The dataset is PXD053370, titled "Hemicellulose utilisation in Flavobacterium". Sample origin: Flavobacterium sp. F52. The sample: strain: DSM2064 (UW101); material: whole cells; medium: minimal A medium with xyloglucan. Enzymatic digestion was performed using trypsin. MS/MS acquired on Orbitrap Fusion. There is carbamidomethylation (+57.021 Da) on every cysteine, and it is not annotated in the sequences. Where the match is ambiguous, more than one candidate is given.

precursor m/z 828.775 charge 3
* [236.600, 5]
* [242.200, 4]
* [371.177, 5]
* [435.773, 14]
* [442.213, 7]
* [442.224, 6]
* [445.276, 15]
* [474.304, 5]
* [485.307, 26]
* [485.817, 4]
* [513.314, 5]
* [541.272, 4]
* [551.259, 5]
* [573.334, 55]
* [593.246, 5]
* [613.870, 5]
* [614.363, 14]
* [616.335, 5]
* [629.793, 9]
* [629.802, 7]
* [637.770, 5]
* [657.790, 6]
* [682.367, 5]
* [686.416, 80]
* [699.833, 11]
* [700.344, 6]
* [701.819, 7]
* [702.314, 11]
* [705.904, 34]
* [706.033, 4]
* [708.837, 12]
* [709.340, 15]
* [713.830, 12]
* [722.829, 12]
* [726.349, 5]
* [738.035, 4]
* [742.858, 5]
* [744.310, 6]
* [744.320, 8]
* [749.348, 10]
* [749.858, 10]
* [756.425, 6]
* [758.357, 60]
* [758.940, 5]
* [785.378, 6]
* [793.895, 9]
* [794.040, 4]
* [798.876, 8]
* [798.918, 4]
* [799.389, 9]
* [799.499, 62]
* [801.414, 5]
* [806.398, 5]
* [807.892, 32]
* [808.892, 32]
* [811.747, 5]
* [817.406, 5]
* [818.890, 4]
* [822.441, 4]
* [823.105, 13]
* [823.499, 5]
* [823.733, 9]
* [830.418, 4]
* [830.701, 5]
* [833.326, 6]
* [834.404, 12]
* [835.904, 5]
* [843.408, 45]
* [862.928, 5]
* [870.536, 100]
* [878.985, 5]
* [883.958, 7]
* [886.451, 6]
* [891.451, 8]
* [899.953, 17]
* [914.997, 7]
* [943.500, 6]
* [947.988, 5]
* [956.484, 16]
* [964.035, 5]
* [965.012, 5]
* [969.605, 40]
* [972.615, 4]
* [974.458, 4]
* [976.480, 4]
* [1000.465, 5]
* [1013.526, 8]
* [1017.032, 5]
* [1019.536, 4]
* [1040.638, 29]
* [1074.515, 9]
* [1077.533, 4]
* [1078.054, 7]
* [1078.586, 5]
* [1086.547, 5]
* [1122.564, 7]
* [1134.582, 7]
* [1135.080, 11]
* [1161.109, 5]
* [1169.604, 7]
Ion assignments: 870.536 is y8, 686.416 is y6, 799.499 is y7, 758.357 is b14++, 573.334 is y5, 843.408 is b16++, 969.605 is y9, 705.904 is y13++, 807.892 is b15++, 1040.638 is y10, 485.307 is y9++, 899.953 is b17++, 956.484 is b18++, 445.276 is y4, 435.773 is y8++, 823.105 is precursor-NH3+++, 834.404 is b16-H2O++, 713.830 is b13-H2O++, 722.829 is b13++, 749.348 is b14-H2O++, 1074.515 is b10, 798.876 is b15-H2O++, 629.802 is b12++, 1169.604 is b22++, 756.425 is y14++, 613.870 is y11++, 947.988 is b18-NH3++, 801.414 is b7, 1077.533 is b20++, 541.272 is int(PSWAV)
Peptide call: LKPFEADN(+0.98)GTPSWAVALLQNIAK (prob. 65%) or another sequence or form (prob. 35%)
Measured neutral mass: 2483.303 Da